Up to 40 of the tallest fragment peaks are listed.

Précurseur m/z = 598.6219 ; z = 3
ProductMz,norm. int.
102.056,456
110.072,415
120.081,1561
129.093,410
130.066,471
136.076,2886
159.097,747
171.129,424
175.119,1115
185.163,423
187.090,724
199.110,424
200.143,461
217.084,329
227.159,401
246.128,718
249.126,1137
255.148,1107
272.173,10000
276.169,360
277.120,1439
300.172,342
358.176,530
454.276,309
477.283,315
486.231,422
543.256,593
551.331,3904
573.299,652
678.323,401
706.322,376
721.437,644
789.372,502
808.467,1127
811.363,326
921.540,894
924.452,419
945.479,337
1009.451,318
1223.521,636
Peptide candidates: {"WIPPYQGYSESVDPR": "probable"}
PTMs: none
Molecular formula: C83H116N20O25
Calculated mass: 1792.8420 Da
Bonds covered: 6 of 14
Protein: Lactoperoxidase (LPO, P22079)
Taxon: Homo sapiens
Order not fixed by the main ion series: W1-I2, P3-Q6, G7-Y8, S9-E10, S11-D13
Fragment annotation: y2 (272.173) | imm Y (136.076) | y1 (175.119) | y2-NH3 (255.148) | y5 (573.299) | int PPYQG (543.256) | int PPY (358.176) | y7 (789.372) | imm E (102.056) | int PPYQGY (706.322) | b2 (300.172) | y9 (1009.451)

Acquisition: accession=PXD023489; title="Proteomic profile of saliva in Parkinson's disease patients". Derived from Homo sapiens. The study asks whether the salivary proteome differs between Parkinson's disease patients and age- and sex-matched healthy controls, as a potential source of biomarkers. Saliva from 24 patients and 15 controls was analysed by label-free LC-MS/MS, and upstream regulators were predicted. Sample details: material: saliva. Proteins were proteolysed with trypsin. The data come from Q Exactive.